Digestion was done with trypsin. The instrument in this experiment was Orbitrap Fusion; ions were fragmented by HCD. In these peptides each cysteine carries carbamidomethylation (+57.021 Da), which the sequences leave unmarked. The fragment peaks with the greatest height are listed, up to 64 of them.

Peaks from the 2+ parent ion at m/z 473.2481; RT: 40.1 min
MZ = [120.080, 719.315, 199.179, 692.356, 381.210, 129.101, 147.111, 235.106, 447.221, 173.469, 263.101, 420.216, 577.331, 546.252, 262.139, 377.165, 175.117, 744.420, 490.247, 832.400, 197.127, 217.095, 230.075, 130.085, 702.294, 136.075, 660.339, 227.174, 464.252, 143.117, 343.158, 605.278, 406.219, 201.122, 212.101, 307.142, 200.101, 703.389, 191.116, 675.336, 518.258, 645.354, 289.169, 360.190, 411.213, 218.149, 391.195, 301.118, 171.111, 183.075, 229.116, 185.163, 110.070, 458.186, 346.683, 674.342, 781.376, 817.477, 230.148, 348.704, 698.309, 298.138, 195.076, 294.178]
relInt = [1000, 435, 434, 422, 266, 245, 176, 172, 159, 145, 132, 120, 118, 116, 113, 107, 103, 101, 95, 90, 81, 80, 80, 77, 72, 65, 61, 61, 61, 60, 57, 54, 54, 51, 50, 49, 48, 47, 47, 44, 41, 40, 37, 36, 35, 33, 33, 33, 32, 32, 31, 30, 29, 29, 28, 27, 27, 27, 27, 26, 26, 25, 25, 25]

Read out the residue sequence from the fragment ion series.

The uncharged mass of the precursor at m/z 473.2481 (2+) is 944.482 Da.

The y-ion series, read from the C-terminus, with a start of 19.018 (water plus a proton):
y1 147.111: +128.093 = K
y2 262.139: +115.028 = D
y3 377.165: +115.026 = D
y4 490.247: +113.082 = L/I
y5 605.278: +115.031 = D
y6 719.315: +114.037 = N
y7 832.400: +113.085 = L/I
Remaining mass between the last y ion and MH+: 113.09 = L/I

Peptide match LINDLDDK; calc. mass 944.481 Da. The ladders do not distinguish L from I.

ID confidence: 99%
Explained peaks: 129.101 -> y1-18; 130.085 -> y1-17; 147.111 -> y1; 199.179 -> a2; 227.174 -> b2; 262.139 -> y2; 343.158 -> internal IND; 377.165 -> y3; 458.186 -> internal NDLD; 490.247 -> y4; 605.278 -> y5; 702.294 -> y6-17; 719.315 -> y6; 832.400 -> y7